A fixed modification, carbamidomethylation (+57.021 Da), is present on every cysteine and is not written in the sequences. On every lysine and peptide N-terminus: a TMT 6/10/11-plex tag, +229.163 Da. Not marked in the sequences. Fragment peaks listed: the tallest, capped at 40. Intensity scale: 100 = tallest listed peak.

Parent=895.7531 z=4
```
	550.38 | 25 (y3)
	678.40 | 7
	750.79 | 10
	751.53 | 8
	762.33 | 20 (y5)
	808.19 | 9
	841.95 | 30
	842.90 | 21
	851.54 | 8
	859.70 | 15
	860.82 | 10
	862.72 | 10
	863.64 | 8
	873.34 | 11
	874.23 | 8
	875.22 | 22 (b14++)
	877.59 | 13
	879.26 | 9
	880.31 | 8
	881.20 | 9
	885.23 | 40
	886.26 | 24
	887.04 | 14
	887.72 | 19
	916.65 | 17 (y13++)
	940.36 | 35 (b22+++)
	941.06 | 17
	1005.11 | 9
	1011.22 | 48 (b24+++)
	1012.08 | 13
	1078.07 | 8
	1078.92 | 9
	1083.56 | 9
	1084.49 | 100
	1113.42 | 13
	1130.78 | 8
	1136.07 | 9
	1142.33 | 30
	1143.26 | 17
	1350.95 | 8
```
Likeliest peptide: TPALSPQRPLTTQQPQSGTLKEPDSSK 60%
Measured neutral mass: 3578.983 Da

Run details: Origin (species): Mus musculus. The sample: method: TMT labelled, phosphopeptide enrichment, LC-MS/MS. Protein cleavage by trypsin. Frag. method: CID. Expect fragment mass errors of up to 0.5 m/z.